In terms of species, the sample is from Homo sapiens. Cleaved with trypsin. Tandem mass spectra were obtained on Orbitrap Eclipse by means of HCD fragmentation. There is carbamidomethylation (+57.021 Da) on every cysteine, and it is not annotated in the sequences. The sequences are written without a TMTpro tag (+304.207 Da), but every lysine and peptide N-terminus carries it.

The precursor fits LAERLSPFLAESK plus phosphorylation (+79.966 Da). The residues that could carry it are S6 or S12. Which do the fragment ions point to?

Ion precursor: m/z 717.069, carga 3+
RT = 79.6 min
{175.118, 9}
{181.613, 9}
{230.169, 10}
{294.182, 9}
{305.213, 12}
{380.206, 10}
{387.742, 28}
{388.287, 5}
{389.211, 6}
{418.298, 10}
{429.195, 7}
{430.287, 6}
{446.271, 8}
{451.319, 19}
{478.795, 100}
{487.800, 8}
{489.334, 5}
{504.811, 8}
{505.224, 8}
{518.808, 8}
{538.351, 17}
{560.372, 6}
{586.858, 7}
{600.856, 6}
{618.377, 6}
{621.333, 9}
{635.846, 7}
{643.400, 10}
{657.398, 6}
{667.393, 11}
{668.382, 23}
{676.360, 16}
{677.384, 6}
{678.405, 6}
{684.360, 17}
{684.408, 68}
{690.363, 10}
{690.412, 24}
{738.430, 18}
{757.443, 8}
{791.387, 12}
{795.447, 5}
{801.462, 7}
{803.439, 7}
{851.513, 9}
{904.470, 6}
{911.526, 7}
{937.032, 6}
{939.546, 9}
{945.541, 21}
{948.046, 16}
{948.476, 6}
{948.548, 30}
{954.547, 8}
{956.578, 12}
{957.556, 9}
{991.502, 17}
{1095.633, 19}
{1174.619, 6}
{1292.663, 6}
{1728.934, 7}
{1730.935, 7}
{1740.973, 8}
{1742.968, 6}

Modification site S6, peptide LAERLS[Phospho]PFLAESK. What is seen for y2 at 538.351, y4 at 738.430 and y7 at 1095.633 fits S6 and does not fit S12.

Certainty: near certain
Peaks accounted for:
- b6-H3PO4^2, 478.80
- p-H3PO4^3, 684.41
- b4^2, 387.74
- y7, 1095.63
- y1, 451.32
- y4, 738.43
- y2, 538.35
- b6-H3PO4, 956.58
- tag ion, 305.21
- y3, 667.39
- b1, 418.30
- y5, 851.51
- b9-H3PO4^2, 657.40
- b3, 618.38
- b8-H3PO4^2, 600.86
- b2, 489.33